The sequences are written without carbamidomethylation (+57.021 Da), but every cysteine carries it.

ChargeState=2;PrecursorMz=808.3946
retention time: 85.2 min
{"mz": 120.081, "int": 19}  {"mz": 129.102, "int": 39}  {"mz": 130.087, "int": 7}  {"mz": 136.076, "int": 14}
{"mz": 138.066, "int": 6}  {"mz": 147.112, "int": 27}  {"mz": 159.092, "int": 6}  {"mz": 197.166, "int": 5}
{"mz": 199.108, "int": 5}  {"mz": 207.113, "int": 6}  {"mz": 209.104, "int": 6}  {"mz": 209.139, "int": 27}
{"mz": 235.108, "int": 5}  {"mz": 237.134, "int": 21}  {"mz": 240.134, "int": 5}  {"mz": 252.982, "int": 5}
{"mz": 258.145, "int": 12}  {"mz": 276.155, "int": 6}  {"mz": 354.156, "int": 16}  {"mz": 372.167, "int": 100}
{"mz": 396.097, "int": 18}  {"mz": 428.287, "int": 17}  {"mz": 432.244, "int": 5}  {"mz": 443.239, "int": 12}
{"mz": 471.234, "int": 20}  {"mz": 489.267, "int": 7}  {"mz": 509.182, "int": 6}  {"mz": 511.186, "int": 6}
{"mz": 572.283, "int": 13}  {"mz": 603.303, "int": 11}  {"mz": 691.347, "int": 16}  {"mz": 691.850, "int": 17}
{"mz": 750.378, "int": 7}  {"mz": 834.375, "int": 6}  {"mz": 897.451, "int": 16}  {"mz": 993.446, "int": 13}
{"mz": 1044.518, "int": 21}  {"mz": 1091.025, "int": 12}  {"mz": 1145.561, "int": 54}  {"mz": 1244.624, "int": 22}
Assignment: YAHVTFFFNGGVEK
Estimated confidence: 90%
Mods: none | Monoisotopic mass: 1614.7831 Da | Precursor error: -5.2 ppm | Bonds covered: 11 of 13 | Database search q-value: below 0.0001 | Order taken from the database: Y1-A2, G11-V12
Annotation: 120.081 -> imm F, 129.102 -> y1-H2O+, 130.087 -> y1-NH3+, 136.076 -> imm Y, 147.112 -> y1+, 207.113 -> a2+, 209.104 -> internal AH, 209.139 -> internal HV-CO, 235.108 -> b2+, 237.134 -> internal HV, 258.145 -> y2-H2O+, 276.155 -> y2+, 354.156 -> b3-H2O+, 372.167 -> b3+, 432.244 -> y4+, 443.239 -> a4+, 471.234 -> b4+, 489.267 -> y5+, 572.283 -> b5+, 603.303 -> y6+, 691.347 -> y12++, 691.850 -> y12++ 13C, 750.378 -> y7+, 897.451 -> y8+, 1044.518 -> y9+, 1145.561 -> y10+, 1244.624 -> y11+

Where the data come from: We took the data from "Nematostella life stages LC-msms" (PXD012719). Sample organism: Nematostella vectensis. Protease: trypsin. MS instrument: Q Exactive | fragmentation: HCD.